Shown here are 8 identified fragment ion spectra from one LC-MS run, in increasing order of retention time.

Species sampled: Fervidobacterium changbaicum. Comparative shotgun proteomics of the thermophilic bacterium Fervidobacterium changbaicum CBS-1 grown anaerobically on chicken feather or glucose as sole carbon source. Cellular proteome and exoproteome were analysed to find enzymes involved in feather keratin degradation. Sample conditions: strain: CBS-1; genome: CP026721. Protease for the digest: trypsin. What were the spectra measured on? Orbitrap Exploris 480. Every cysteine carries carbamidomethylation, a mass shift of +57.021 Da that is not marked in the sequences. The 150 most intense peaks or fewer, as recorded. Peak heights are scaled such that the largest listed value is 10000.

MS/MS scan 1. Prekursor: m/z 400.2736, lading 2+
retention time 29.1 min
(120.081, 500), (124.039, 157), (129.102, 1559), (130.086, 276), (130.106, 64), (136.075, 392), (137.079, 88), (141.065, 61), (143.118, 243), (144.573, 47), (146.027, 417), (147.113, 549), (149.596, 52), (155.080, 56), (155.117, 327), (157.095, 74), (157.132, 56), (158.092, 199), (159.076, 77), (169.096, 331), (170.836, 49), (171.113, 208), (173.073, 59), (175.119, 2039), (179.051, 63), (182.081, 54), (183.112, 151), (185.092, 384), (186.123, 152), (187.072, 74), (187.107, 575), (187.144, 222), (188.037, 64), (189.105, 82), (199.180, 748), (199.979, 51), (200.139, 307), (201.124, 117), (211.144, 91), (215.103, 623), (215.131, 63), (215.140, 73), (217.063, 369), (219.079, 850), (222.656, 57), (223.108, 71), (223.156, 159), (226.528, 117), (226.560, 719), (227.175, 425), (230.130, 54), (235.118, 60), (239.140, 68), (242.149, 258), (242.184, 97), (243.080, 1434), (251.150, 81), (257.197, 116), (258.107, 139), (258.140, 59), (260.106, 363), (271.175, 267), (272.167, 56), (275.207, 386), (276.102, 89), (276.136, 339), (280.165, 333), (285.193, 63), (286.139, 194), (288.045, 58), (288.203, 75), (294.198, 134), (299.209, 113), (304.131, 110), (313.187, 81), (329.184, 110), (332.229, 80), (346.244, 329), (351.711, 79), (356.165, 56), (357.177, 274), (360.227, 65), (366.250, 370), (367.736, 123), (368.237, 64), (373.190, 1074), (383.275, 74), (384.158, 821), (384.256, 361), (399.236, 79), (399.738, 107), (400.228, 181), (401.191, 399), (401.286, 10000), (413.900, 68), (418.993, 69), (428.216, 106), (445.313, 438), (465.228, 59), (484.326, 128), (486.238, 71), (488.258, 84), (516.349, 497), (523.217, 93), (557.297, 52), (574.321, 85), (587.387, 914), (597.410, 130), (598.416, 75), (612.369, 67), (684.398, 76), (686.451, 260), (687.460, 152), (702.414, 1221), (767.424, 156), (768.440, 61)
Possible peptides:
1. LGLALGKK, probability 90%
Formula: C37H70N10O9
Share of listed intensity explained: 12%
Source protein: DUF47 domain-containing protein (CBS1_01935, A0ABX5QQA6)
Position in protein: 174-181
Fragment annotation: 129.102 y1-H2O; 130.086 y1-NH3; 130.106 y1-H2O 13C; 143.118 a2; 147.113 y1; 171.113 b2; 257.197 y2-H2O; 275.207 y2; 332.229 y3; 445.313 y4; 516.349 y5; 686.451 y7; 687.460 y7 13C

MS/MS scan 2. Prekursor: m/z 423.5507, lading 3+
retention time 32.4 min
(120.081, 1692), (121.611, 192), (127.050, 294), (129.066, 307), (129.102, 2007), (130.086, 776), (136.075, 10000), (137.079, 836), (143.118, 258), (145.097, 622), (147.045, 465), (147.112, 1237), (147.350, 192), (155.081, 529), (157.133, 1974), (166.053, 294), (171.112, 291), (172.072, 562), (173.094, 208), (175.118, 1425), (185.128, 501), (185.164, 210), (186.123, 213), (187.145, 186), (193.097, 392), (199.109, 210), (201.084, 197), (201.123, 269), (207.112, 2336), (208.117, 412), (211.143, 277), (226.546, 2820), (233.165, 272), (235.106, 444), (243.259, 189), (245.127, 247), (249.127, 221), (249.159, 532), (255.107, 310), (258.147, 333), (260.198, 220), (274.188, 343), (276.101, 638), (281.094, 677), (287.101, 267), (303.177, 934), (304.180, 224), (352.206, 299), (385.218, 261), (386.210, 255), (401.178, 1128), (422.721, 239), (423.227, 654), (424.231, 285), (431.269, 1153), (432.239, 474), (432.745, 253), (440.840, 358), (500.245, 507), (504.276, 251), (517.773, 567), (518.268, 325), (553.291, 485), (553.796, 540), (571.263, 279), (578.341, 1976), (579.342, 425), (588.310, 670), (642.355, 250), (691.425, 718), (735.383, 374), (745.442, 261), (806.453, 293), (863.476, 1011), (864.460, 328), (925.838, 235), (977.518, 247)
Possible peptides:
1. YAGNGDIFKGAR, probability 99%
Formula: C56H85N17O17
Share of listed intensity explained: 52%
Source protein: Fructose-1,6-bisphosphate aldolase, class II (fba, A0ABX5QPG2)
Position in protein: 55-66
Fragment annotation: 120.081 Imm-F; 129.066 AG internal; 136.075 Imm-Y; 137.079 Imm-Y 13C; 172.072 GN internal; 175.118 y1; 186.123 KG internal; 207.112 a2; 208.117 a2 13C; 235.106 b2; 287.101 NGD internal; 303.177 y3; 304.180 y3 13C; 431.269 y4; 432.239 y8²⁺; 517.773 y10²⁺; 553.291 y11²⁺; 553.796 y11²⁺ 13C; 578.341 y5; 579.342 y5 13C; 691.425 y6; 806.453 y7; 863.476 y8; 977.518 y9

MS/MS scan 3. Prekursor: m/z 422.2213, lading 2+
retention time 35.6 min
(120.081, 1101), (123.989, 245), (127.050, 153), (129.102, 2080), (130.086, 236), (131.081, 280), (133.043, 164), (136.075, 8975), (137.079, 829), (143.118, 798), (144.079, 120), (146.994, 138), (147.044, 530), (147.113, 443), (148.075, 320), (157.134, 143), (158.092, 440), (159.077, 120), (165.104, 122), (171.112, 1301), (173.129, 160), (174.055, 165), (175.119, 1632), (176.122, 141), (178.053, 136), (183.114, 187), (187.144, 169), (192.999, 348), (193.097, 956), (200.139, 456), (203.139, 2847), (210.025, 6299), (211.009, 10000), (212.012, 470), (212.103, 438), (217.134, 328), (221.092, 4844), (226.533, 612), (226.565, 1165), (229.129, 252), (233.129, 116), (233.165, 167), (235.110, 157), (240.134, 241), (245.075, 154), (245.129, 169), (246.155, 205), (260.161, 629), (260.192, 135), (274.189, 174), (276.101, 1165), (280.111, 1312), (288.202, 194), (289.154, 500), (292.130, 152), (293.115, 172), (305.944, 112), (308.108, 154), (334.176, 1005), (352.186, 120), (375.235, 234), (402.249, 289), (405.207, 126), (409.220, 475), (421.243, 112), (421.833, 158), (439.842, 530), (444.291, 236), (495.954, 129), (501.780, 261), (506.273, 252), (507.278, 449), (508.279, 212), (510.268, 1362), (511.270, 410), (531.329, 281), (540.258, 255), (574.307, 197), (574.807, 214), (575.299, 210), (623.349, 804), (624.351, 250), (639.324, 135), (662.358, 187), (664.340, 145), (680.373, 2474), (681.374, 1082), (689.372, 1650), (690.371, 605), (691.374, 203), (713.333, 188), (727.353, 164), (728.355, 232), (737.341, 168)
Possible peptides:
1. YGLTYAR, probability 99%
Formula: C39H58N10O11
Share of listed intensity explained: 37%
Source protein: ATP-dependent Clp protease ATP-binding subunit (CBS1_00650, A0ABX5QPS3)
Position in protein: 52-58
Fragment annotation: 136.075 Imm-Y; 137.079 Imm-Y 13C; 158.092 y1-NH3; 175.119 y1; 176.122 y1 13C; 193.097 a2; 221.092 b2; 229.129 y2-NH3; 246.155 y2; 334.176 b3; 409.220 y3; 510.268 y4; 511.270 y4 13C; 623.349 y5; 624.351 y5 13C; 662.358 y6-H2O; 680.373 y6; 681.374 y6 13C

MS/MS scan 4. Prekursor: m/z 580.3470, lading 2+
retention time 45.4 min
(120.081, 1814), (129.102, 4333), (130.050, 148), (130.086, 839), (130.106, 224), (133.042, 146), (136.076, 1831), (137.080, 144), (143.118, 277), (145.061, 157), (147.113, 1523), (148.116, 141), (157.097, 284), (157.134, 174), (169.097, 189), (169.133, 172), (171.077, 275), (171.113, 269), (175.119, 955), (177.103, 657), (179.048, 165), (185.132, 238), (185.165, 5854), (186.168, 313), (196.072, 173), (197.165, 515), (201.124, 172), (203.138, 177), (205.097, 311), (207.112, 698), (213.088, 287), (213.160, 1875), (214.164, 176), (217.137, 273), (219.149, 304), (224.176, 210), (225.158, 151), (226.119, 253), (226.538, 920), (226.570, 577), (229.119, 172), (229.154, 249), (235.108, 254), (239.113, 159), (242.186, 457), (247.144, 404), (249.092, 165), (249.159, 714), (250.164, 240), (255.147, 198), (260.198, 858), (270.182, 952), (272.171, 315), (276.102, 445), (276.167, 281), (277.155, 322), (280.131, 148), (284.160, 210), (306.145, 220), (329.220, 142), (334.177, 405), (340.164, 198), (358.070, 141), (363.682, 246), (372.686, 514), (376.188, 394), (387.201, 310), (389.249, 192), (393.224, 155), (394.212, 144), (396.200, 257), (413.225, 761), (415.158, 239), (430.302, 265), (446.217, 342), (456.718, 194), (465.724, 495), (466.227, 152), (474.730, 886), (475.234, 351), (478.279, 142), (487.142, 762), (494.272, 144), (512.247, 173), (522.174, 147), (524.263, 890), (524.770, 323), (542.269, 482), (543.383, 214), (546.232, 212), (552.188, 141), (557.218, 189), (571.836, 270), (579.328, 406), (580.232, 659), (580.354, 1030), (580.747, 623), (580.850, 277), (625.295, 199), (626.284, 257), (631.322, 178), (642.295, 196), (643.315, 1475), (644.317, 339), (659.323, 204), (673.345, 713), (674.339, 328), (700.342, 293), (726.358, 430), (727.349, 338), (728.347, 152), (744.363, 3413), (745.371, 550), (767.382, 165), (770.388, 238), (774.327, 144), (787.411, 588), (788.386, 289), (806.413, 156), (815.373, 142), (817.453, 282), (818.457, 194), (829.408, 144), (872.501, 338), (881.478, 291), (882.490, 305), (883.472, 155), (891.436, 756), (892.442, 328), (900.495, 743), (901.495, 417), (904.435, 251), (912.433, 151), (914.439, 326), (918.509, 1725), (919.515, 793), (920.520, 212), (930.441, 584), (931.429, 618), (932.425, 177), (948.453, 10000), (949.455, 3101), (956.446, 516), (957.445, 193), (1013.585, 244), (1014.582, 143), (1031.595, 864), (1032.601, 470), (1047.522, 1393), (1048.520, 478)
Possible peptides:
1. KLTCNLGILK, probability 90%
Formula: C51H94N14O14S
Share of listed intensity explained: 21%
Source protein: Dipeptidase PepV (CBS1_03645, A0ABX5QR39)
Position in protein: 325-334
Fragment annotation: 129.102 y1-H2O; 130.086 y1-NH3; 130.106 y1-H2O 13C; 133.042 Imm-C(cam); 147.113 y1; 148.116 y1 13C; 224.176 b2-H2O; 225.158 b2-NH3; 242.186 b2; 260.198 y2; 329.220 y6²⁺; 394.212 b7²⁺; 430.302 y4; 543.383 y5; 571.836 parent-NH3²⁺; 770.388 b7-NH3; 787.411 b7; 817.453 y7; 818.457 y7 13C; 872.501 a8; 882.490 b8-H2O; 883.472 b8-NH3; 900.495 b8; 901.495 b8 13C; 918.509 y8; 919.515 y8 13C; 920.520 y8 13C2; 1013.585 b9; 1014.582 b9 13C; 1031.595 y9; 1032.601 y9 13C

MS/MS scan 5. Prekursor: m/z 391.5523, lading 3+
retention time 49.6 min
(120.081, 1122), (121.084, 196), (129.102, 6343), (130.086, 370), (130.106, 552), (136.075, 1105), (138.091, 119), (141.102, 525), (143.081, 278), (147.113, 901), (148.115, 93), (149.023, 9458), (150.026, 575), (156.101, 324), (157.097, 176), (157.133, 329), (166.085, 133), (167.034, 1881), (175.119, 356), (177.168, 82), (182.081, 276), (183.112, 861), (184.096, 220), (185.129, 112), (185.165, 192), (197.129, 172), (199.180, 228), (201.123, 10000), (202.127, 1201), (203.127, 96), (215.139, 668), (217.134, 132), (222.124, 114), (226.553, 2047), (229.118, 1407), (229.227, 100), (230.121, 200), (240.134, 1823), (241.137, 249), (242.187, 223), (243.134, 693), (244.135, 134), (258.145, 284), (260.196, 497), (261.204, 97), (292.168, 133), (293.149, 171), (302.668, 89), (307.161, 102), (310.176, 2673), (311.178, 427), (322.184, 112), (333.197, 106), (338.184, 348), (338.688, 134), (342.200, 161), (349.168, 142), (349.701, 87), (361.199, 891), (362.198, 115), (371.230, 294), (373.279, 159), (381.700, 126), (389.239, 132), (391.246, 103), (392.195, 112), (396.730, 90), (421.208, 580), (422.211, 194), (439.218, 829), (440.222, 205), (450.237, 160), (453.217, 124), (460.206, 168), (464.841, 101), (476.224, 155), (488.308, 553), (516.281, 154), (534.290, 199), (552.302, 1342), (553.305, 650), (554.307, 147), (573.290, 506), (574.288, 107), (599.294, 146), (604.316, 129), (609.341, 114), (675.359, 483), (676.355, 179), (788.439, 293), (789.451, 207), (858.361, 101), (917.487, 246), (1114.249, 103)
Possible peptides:
1. AAIELAKDWR, probability 90%
Formula: C53H85N15O15
Share of listed intensity explained: 6%
Source protein: ATP-dependent protease subunit HslV (hslV, A0ABX5QQL1)
Position in protein: 88-97
Fragment annotation: 143.081 b2; 175.119 y1; 302.668 y4²⁺; 338.184 y5²⁺; 338.688 y5²⁺ 13C; 361.199 y2; 362.198 y2 13C; 450.237 y7-H2O²⁺; 476.224 y3; 604.316 y4; 675.359 y5; 788.439 y6; 917.487 y7
Likely co-fragmented peptide: IKESDIDILK, 3+, precursor 391.90. Ions: 147.113 y1; 242.187 b2; 260.196 y2; 371.230 b3; 373.279 y3; 488.308 y4; 573.290 b5

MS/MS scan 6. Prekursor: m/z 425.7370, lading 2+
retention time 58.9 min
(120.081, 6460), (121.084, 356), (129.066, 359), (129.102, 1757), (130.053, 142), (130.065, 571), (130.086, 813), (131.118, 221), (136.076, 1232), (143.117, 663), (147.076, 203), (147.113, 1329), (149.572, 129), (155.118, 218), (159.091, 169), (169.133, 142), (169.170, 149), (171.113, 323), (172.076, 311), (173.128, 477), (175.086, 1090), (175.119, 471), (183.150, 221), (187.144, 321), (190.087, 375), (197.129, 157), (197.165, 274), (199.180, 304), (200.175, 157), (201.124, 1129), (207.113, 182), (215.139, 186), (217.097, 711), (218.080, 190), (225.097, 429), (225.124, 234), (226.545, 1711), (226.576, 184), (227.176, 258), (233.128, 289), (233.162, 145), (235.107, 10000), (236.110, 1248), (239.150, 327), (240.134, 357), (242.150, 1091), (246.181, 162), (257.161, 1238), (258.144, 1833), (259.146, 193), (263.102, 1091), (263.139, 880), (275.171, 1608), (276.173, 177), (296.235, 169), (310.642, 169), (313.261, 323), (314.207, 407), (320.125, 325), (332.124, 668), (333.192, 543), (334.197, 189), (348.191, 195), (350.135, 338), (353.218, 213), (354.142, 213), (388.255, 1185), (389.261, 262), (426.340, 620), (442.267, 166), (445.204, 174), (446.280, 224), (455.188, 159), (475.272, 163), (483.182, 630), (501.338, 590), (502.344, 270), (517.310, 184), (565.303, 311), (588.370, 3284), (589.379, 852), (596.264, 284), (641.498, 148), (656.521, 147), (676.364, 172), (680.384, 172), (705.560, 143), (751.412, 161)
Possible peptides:
1. DFSLIQK, probability 98%
Formula: C39H63N9O12
Share of listed intensity explained: 66%
Source protein: Large ribosomal subunit protein uL29 (rpmC, A0ABX5QSJ6)
Position in protein: 39-45
Fragment annotation: 120.081 Imm-F; 121.084 Imm-F 13C; 129.102 y1-H2O; 130.086 y1-NH3; 147.113 y1; 173.128 SL-CO internal; 199.180 LI-CO internal; 201.124 SL internal; 227.176 LI internal; 235.107 a2; 236.110 a2 13C; 242.150 IQ internal; 257.161 y2-H2O; 258.144 y2-NH3; 259.146 y2-NH3 13C; 263.102 b2; 275.171 y2; 276.173 y2 13C; 314.207 SLI internal; 332.124 b3-H2O; 348.191 FSL internal; 350.135 b3; 388.255 y3; 389.261 y3 13C; 442.267 SLIQ internal; 445.204 b4-H2O; 501.338 y4; 502.344 y4 13C; 588.370 y5

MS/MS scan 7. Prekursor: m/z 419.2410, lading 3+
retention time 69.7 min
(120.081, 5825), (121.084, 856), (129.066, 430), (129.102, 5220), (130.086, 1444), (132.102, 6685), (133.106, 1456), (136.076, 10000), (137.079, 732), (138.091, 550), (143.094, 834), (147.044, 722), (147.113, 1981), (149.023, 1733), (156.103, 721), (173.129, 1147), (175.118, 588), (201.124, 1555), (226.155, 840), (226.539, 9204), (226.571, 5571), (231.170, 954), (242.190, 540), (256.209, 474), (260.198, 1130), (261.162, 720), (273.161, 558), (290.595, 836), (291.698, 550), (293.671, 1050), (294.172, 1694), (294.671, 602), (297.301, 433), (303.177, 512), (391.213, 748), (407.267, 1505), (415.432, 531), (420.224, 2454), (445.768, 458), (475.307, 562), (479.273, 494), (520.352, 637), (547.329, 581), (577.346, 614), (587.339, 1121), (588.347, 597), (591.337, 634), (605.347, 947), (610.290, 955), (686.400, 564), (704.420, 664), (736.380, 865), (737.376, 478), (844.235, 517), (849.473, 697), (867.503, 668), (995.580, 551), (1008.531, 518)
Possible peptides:
1. YPKEAFLFLK, probability 99%
Formula: C64H94N12O14
Share of listed intensity explained: 36%
Source protein: ABC transporter substrate-binding protein (CBS1_00510, A0ABX5QPI8)
Position in protein: 314-323
Fragment annotation: 120.081 Imm-F; 121.084 Imm-F 13C; 129.102 y1-H2O; 130.086 y1-NH3; 136.076 Imm-Y; 137.079 Imm-Y 13C; 147.113 y1; 260.198 y2; 407.267 y3; 520.352 y4; 736.380 b6; 867.503 y7

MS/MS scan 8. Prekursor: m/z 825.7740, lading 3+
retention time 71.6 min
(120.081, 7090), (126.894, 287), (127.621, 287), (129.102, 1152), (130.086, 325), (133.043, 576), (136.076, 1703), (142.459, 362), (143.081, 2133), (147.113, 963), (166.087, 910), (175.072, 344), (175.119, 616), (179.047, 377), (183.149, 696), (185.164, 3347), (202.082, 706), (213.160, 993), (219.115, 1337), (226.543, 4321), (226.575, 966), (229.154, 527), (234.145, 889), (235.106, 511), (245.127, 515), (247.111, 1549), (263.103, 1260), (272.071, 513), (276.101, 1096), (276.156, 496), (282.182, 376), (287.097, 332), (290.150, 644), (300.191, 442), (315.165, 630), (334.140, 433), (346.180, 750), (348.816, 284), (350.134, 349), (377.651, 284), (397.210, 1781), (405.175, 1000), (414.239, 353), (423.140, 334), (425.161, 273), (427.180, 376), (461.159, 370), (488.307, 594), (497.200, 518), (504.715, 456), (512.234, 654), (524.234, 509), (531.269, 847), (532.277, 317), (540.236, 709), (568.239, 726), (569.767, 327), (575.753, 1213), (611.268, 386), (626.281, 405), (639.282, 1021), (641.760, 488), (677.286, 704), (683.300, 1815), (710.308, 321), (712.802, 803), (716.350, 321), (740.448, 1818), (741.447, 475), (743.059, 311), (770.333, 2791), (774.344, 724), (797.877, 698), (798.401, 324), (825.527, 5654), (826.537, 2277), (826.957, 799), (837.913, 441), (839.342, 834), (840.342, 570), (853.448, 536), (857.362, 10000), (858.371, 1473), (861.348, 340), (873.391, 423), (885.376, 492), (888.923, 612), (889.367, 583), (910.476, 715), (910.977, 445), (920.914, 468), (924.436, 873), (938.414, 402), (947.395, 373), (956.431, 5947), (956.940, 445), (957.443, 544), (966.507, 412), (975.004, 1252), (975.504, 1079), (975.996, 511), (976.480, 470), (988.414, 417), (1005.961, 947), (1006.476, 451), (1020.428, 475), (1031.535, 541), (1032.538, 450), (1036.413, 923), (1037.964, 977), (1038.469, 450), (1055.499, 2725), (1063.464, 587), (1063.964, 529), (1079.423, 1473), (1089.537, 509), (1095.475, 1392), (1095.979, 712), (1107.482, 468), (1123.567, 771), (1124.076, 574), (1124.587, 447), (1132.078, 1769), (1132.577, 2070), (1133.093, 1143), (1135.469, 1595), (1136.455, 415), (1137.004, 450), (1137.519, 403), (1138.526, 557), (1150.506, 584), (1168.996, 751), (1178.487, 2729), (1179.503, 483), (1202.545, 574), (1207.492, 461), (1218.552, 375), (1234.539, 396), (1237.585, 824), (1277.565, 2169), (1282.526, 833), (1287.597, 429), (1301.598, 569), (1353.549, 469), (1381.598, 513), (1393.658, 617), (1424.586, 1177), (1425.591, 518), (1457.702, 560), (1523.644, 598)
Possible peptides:
1. VISNIENSQLDDFKRLDIVEK, probability 90%
Formula: C108H179N29O37
Share of listed intensity explained: 20%
Source protein: ABC transporter permease (CBS1_04830, A0ABX5QRX3)
Position in protein: 484-504
Fragment annotation: 120.081 Imm-F; 129.102 y1-H2O; 130.086 y1-NH3; 147.113 y1; 185.164 a2; 213.160 b2; 276.156 y2; 282.182 b3-H2O; 300.191 b3; 397.210 b4-NH3; 414.239 b4; 488.307 y4; 853.448 y14²⁺; 910.476 y15²⁺; 910.977 y15²⁺ 13C; 966.507 y16-NH3²⁺; 975.004 y16²⁺; 975.504 y16²⁺ 13C; 1031.535 y17²⁺; 1123.567 y19-NH3²⁺; 1124.076 y19-NH3²⁺ 13C; 1124.587 y19-NH3²⁺ 13C2; 1132.078 y19²⁺; 1132.577 y19²⁺ 13C; 1457.702 b13-H2O